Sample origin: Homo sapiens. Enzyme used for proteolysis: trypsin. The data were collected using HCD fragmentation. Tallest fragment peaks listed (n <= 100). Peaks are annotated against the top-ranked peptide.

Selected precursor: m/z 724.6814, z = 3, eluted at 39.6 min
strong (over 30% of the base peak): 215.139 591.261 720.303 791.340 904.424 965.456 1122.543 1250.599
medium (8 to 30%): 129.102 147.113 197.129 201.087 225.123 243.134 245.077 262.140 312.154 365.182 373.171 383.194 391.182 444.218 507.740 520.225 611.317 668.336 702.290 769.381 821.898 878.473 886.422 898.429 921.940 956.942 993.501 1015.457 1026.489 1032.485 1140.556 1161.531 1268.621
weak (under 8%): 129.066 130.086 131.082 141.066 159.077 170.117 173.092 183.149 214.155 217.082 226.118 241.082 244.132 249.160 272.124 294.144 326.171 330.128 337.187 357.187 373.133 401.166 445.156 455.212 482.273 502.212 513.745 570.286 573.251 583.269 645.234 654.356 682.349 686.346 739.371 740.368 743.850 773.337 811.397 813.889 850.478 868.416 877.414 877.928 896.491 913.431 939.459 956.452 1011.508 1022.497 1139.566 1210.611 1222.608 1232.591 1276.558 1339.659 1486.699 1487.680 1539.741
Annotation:
- y7, 791.34
- a2, 215.14
- y17^2, 965.46
- y5, 591.26
- y8, 904.42
- y6, 720.30
- b10-18, 1122.54
- b11-18, 1250.60
- y2, 262.14
- b8-18, 878.47
- b6-18, 668.34
- y3-18, 373.17
- int. AE, 201.09
- b3-18, 312.15
- y3, 391.18
- b2, 243.13
- b9-18, 993.50
- y10, 1161.53
- y16^2, 921.94
- y4, 520.23
- b2-18, 225.12
- y15^2, 886.42
- b10, 1140.56
- y9-17, 1015.46
- y9, 1032.49
- y9-18^2, 507.74
- b4-18, 383.19
- y1, 147.11
- int. N(deam)E, 245.08
- y1-18, 129.10
- int. SAER, 444.22
- y14^2, 821.90
- y17-17^2, 956.94
- y6-18, 702.29
- b11, 1268.62
- y4-18, 502.21
- y11, 1276.56
- int. AE-28, 173.09
- y1-17, 130.09
- int. SA, 159.08
- b8, 896.49
- b9, 1011.51
- int. AEA, 272.12
- int. PLN(deam)E, 455.21
- int. N(deam)E-28, 217.08
- int. EAE, 330.13
- y17-18^2, 956.45
- b12-18^2, 682.35
- int. SA-18, 141.07
- y2-18, 244.13
- int. N(deam)EQ, 373.13
- b6, 686.35
- int. SA-28, 131.08
- int. RPLN(deam), 482.27
- y13, 1486.70
- int. AEED, 445.16
- int. PLN(deam), 326.17
- int. AEAE, 401.17
- int. AER, 357.19
- int. PLN(deam)EQ, 583.27
- y7-18, 773.34
- y15-18^2, 877.41
- y16-17^2, 913.43
- y5-18, 573.25
- y13^2, 743.85
Call: ELSAERPLN(deam)EQIAEAEEDK
Assignment confidence: almost certain
Close rivals: none in contention
Modified residues: deamidation on N9
Chemical formula: C90H146N24O38
Calculated monoisotopic mass: 2171.0230 Da
Error: -0.3 ppm
Matched intensity: 81%
Bond coverage: 16 of 18
Protein: Secretogranin-3 (SCG3, Q8WXD2)
Species: Homo sapiens
Observed mass: 2171.022 Da
Order not fixed by the main ion series: E1-L2, P7-L8